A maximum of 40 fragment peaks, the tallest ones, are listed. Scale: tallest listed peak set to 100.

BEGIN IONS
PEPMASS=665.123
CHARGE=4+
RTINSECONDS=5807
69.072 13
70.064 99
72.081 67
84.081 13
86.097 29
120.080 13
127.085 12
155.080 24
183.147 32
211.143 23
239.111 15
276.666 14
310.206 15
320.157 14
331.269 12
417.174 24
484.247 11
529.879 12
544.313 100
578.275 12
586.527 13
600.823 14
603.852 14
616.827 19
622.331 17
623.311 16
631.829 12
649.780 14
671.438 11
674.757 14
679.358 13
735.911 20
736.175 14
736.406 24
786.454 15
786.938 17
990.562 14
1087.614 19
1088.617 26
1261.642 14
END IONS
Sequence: [+27.9949]-M[+15.9949]HGLLKHADTLPIVPGFDVAGVVVK
Estimated confidence: long shot, 15%
Could also be: M[+15.9949]HGLLKHADT[+27.9949]LPIVPGFDVAGVVVK (long shot, 10%); M[+15.9949]HGLLK[+27.9949]HADTLPIVPGFDVAGVVVK (long shot, 5%)
Positional isomers that this scan does not fully resolve.
Identified fragments, taking the likeliest candidate:
mz,ion
671.438,y7
990.562,y10
1087.614,y11
544.313,y11++
1261.642,b11
578.275,b5-H2O
127.085,internal PG-CO
155.080,internal PG
211.143,internal LP
417.174,internal PGFD
70.064,imm. P
72.081,imm. V
84.081,imm. K-NH3
86.097,imm. L/I
120.080,imm. F

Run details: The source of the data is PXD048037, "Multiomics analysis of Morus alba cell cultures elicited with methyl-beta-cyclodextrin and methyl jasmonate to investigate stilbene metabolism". The sample was obtained from Morus alba. Sample conditions: material: suspension culture cells; extract: total protein, phenol extraction, tryptic digest. The proteins had been digested by trypsin. Instrument = 6550 iFunnel Q-TOF LC/MS; fragmentation = CID.